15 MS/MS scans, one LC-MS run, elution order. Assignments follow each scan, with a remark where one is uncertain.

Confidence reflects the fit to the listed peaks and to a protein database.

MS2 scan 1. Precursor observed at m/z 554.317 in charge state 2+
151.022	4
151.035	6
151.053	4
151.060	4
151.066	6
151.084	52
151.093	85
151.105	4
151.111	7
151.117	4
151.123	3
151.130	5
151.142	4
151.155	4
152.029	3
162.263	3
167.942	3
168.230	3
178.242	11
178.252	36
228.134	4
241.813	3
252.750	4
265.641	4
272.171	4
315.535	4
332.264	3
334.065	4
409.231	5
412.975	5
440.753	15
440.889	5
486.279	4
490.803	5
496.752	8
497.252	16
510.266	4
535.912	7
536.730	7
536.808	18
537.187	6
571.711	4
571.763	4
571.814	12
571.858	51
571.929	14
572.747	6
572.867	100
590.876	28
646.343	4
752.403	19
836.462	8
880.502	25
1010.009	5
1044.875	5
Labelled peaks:
  272.171 y2
  409.231 y3
  752.403 y6
  880.502 y7
  440.753 y7^2
  228.134 b2
  836.462 b7
Sequence: VQKETIHPR
Reliability: fairly confident

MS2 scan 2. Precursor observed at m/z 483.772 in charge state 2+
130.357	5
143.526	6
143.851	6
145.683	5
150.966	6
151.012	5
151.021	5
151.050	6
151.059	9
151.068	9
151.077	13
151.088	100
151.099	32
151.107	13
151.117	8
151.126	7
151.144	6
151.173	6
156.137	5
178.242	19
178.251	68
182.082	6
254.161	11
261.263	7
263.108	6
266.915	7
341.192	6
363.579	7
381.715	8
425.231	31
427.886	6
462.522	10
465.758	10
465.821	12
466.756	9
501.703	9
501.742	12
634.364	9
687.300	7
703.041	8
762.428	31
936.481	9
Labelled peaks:
  254.161 b2
  341.192 b3
  634.364 b6
  762.428 b7
  381.715 b7^2
  425.231 b8^2
Sequence: RPSPPVQSV
Reliability: leaning

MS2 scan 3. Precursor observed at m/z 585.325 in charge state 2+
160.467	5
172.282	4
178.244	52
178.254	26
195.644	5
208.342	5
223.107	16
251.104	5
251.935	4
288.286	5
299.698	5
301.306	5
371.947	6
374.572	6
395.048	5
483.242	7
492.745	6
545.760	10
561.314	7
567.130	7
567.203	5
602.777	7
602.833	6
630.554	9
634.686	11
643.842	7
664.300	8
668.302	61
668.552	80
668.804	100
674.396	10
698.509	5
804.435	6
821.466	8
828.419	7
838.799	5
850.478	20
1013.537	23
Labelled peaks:
  850.478 y8
  1013.537 y9
  561.314 b5
  674.396 b6
  821.466 b7
  804.435 b7-NH3
Sequence: RYAGLLFSSR
Reliability: fairly confident

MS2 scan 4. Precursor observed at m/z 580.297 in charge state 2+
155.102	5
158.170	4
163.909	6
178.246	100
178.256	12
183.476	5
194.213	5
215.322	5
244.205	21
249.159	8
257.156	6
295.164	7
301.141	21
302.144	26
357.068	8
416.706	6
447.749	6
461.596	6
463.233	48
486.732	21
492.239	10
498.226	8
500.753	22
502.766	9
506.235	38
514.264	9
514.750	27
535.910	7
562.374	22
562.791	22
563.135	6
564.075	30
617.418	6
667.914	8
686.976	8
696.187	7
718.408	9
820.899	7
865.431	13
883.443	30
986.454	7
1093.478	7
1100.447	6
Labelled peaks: no assignments
Sequence: unidentified

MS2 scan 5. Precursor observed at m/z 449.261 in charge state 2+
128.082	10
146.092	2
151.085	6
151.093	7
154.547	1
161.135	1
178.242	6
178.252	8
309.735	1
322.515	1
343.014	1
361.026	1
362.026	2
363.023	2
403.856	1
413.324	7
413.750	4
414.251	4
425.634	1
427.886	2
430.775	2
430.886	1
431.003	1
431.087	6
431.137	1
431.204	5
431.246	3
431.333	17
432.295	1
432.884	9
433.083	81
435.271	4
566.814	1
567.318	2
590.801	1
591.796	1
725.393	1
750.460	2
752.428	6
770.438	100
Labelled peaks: no assignments
Sequence: not identified

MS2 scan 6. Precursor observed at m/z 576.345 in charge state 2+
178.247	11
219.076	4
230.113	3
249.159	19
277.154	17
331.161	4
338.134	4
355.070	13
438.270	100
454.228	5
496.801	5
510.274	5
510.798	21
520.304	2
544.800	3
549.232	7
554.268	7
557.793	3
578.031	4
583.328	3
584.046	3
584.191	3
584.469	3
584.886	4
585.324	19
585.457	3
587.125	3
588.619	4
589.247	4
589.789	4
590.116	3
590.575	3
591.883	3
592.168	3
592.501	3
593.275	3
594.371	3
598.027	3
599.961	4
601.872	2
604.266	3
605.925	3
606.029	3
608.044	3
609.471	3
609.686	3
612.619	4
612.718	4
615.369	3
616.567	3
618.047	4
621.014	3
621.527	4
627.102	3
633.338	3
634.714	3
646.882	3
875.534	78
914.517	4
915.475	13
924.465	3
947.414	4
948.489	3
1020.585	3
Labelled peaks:
  875.534 y7
  438.270 y7^2
  277.154 b2
  1020.585 b8
  510.798 b8^2
  249.159 a2
Sequence: IYPYIRTLL
Reliability: leaning

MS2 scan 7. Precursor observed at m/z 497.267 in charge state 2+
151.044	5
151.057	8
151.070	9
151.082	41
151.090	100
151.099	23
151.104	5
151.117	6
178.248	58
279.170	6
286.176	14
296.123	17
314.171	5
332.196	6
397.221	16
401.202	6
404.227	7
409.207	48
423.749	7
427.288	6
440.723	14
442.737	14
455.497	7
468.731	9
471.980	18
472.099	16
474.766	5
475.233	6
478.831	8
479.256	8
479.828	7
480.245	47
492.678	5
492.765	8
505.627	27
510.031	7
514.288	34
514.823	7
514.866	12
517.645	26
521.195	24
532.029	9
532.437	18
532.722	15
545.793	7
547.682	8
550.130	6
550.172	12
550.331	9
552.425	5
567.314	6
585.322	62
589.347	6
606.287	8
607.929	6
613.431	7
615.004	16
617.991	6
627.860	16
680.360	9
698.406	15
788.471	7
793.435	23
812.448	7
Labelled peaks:
  296.123 y2
  409.207 y3
  480.245 y4
  680.360 y6
  314.171 b3
  401.202 b4
  514.288 b5
  585.322 b6
  698.406 b7
  812.448 b8
  567.314 b6-H2O
  286.176 a3
Sequence: AEISLALNY
Reliability: confident

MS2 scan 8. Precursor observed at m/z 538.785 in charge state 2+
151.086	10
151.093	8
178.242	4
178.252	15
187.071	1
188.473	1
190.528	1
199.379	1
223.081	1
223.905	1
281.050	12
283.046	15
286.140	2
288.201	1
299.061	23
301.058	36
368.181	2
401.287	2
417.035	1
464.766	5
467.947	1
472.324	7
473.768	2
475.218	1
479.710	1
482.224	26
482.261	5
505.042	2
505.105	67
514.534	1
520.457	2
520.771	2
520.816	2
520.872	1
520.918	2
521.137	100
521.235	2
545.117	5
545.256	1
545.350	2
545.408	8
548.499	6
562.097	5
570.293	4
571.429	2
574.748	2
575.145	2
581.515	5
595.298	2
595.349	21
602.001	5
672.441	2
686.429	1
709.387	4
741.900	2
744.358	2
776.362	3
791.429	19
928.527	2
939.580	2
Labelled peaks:
  368.181 y3
  482.224 y4
  791.429 y7
  187.071 b2
  286.140 b3
  482.261 b5
  595.349 b6
  709.387 b7
Sequence: GEVPVLNVSY
Reliability: confident

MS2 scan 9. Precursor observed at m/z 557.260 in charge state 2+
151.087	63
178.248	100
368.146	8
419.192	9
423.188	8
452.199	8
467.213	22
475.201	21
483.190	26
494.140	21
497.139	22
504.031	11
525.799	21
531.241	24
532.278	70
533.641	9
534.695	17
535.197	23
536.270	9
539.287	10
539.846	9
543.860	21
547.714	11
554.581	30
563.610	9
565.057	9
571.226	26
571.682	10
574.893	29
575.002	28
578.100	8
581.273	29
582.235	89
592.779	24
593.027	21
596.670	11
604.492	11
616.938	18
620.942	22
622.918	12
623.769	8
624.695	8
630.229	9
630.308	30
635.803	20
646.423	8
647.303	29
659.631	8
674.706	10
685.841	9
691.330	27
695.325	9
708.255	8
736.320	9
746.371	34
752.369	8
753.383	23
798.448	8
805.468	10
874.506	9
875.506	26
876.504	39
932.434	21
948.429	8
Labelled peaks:
  368.146 y3
  467.213 y4
  582.235 y5
  695.325 y6
  419.192 b4
  532.278 b5
  647.303 b6
  746.371 b7
  932.434 b9
Sequence: AEAFLDVGEY
Reliability: confident
Probably mixed in: AEVDYLEQF, charge 2, m/z 557.26; its peaks: y3 423.188, y4 536.270, b6 691.330, b8 948.429

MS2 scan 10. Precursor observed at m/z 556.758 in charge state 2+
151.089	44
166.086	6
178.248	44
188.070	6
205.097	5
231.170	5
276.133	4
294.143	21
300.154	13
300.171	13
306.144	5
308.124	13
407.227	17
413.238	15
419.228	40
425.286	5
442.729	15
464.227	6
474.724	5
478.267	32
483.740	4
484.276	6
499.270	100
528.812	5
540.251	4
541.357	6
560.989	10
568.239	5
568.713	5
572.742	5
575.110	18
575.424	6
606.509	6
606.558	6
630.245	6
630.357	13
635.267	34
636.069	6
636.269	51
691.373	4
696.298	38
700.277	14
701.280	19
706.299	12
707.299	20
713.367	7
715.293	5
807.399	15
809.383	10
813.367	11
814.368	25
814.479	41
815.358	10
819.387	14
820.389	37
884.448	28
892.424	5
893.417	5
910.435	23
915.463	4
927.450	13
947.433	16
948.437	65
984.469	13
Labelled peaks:
  166.086 y1
  294.143 y2
  407.227 y3
  809.383 y6
  910.435 y7
  706.299 b6
  947.433 b8
  892.424 y7-H2O
  893.417 y7-NH3
  276.133 a3
Sequence: MATSEWIQF
Reliability: fairly confident

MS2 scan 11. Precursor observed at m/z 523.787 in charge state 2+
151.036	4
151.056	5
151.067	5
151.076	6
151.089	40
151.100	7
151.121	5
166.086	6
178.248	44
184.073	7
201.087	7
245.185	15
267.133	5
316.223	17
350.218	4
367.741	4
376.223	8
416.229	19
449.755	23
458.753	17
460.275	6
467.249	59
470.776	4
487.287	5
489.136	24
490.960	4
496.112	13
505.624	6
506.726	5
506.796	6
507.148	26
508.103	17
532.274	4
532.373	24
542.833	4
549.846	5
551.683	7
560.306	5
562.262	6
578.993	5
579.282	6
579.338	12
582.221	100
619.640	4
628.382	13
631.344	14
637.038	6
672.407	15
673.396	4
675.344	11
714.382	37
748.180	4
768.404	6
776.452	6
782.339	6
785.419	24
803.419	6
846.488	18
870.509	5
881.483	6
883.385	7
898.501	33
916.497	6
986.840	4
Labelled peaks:
  166.086 y1
  416.229 y3
  628.382 y5
  846.488 y7
  201.087 b2
  532.274 b5
  631.344 b6
  768.404 b7
  881.483 b8
Sequence: AEAFLVHLF
Reliability: fairly confident

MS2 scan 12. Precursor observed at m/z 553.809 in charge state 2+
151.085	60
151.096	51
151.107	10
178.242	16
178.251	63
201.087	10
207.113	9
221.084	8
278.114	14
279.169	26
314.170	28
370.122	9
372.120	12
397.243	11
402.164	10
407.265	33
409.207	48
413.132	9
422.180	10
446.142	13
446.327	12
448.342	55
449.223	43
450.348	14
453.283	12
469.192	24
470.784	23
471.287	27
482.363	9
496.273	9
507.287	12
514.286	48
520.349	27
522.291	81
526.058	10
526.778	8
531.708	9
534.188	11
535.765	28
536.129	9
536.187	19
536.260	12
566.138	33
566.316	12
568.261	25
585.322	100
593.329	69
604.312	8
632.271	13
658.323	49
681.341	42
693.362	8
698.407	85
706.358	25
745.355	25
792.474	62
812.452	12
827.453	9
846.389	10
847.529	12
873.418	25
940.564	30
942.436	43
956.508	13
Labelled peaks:
  409.207 y3
  522.291 y4
  593.329 y5
  201.087 b2
  314.170 b3
  514.286 b5
  585.322 b6
  698.407 b7
  812.452 b8
  496.273 b5-H2O
Sequence: AEISLALNYL
Reliability: confident
Probably mixed in: EELDVLKFL, charge 2, m/z 553.31; its peaks: y2 279.169, y3 407.265, y4 520.349, b7 827.453, y7 847.529

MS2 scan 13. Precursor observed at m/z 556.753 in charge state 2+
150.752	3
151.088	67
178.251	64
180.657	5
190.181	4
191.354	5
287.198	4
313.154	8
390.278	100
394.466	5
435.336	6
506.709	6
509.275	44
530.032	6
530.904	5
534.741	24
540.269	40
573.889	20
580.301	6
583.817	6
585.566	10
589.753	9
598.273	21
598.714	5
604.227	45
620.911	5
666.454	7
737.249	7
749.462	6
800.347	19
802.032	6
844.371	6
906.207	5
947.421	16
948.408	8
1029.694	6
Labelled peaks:
  313.154 y2
  509.275 y4
  604.227 b5
  800.347 b7
  947.421 b8
Sequence: EEVDMPVFF
Reliability: fairly confident

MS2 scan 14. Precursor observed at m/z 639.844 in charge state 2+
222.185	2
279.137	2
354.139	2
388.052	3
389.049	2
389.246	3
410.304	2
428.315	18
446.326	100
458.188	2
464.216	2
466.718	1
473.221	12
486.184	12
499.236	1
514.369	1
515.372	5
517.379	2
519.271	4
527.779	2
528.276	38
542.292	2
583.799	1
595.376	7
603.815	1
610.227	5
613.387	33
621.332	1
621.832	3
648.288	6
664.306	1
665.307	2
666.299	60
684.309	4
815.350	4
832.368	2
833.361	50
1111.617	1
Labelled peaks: no assignments
Sequence: unknown

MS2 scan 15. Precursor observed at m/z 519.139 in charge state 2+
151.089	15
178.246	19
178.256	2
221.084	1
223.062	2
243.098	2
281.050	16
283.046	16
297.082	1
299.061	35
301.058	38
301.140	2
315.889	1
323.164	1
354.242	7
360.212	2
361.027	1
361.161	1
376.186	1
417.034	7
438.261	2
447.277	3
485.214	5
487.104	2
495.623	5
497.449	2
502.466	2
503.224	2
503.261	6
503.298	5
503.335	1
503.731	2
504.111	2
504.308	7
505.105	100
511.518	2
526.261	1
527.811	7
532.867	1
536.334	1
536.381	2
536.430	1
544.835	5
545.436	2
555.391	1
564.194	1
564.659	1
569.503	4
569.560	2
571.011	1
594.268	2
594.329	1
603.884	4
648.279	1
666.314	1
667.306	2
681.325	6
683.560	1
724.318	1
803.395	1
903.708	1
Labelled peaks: no assignments
Sequence: not identified

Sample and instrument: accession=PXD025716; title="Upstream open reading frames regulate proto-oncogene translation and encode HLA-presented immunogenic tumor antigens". Material from Homo sapiens was analysed. Experimental condition: material: CD34-enriched hematopoietic progenitor cells from mobilized blood; clinical group: benign (no hematological malignancy); extract: HLA class I peptides (W6/32 immunoaffinity); method: nano-LC-MS/MS, Orbitrap Fusion Lumos, CID, positive. Enzyme: none (no digestion step). Fragmented by CID.